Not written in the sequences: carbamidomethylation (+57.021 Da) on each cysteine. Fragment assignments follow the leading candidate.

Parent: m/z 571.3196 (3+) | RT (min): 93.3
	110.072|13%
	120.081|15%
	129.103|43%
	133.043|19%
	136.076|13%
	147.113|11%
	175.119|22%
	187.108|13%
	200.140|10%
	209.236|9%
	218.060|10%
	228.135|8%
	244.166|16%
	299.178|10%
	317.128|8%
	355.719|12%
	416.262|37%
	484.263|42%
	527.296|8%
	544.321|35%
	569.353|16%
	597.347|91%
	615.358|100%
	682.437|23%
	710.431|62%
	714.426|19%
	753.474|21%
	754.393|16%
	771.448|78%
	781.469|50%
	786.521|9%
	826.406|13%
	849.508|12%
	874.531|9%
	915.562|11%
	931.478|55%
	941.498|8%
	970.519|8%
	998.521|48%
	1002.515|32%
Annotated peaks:
133.043: immonium C(cam)
175.119: y1
218.060: int(CG)
228.135: int(GVA)
317.128: int(CGV)
355.719: b7^2
416.262: y4
484.263: b5
527.296: y5-17
544.321: y5
569.353: a6
597.347: b6
615.358: y6
682.437: a7
710.431: b7
714.426: y7
753.474: a8
771.448: y8
781.469: b8
931.478: y9
941.498: b9
970.519: a10
998.521: b10
1002.515: y10
Interpretation: RAAQGLLACGVAQGALR (99%)
Mods: only the fixed ones
Share of listed intensity explained: 78%
Species: Homo sapiens
Residues the ladder does not order: R1-G5, G14-L16

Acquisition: Derived from Homo sapiens. Experimental condition: material: stimulated saliva; extract: LysC and trypsin digest; method: nano-LC C18 reversed phase, Q Exactive HF, top12 DDA HCD. Peptides were fragmented with HCD.